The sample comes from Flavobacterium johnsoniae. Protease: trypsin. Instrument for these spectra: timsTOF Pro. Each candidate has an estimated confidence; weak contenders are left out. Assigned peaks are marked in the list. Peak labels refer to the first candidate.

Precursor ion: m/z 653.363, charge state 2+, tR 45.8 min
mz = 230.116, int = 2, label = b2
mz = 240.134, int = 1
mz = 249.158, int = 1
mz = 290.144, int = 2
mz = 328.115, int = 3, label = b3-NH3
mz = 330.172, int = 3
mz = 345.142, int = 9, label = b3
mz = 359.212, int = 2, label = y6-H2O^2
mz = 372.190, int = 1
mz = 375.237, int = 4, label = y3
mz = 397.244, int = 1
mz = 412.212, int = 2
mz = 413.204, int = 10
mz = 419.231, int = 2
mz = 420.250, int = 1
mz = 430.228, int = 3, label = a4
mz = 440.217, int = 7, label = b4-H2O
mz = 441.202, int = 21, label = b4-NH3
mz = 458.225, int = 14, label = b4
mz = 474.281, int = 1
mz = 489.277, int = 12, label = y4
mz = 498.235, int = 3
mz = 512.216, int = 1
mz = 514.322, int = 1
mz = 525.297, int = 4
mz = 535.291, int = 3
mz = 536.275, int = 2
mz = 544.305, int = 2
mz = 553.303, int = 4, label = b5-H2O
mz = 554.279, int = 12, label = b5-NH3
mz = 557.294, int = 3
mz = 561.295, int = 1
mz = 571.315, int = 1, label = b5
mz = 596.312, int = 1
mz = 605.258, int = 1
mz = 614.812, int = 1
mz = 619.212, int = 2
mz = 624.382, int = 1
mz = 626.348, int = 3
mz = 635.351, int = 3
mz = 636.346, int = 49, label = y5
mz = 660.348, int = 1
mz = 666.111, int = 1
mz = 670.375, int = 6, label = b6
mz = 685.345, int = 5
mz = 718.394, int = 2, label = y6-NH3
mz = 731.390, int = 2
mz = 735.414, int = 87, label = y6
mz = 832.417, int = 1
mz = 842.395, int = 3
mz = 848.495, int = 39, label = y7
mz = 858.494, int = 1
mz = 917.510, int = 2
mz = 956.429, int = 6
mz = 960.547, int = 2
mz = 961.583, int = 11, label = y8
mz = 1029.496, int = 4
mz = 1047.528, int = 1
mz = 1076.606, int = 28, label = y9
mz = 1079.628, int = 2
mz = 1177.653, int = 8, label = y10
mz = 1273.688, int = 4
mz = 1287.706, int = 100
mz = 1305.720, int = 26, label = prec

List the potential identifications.
- QTDLIVFNLSR | 99%